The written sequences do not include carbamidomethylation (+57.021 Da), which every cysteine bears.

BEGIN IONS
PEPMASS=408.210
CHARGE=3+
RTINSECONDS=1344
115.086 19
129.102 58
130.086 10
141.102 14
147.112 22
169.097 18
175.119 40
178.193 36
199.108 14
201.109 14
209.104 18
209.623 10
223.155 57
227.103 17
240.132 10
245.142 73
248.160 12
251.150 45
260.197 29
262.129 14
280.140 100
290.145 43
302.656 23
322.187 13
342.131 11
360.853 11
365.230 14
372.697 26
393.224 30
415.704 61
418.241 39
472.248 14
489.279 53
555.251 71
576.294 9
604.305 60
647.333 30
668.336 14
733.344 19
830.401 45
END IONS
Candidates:
1) AAHIPEN[+0.9840]AKDR: near certain, 99%
PTMs: deamidation on N7
Molecular formula: C51H83N17O18
Theoretical neutral mass: 1221.6102 Da
Matched intensity: 71%
Cleavages seen: 10 of 10
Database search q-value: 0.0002
Protein: Retinol-binding protein 3 (RBP3, P10745)
Location: 1000-1010
Order taken from the database: none
Identified fragments:
mz,ion
280.14,b3
245.14,y4^2
415.70,y7^2
604.31,y5
223.16,internal HI-28
489.28,y4
251.15,internal HI
830.40,y7
290.15,y2
175.12,y1
418.24,y3
393.22,b4
302.66,y5^2
733.34,y6
115.09,a2
209.10,internal AH
227.10,internal PE
199.11,internal PE-28
365.23,a4
201.11,y3-17^2
262.13,b3-18
472.25,y8^2
322.19,internal AHI
342.13,internal PEN[+0.9840]
360.85,y9^3
209.62,y3^2
576.29,y10^2

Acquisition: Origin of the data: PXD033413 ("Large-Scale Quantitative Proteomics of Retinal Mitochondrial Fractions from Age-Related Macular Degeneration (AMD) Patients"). Source organism: Homo sapiens. Cleavage enzyme: trypsin. Spectrometer: Orbitrap Fusion Lumos.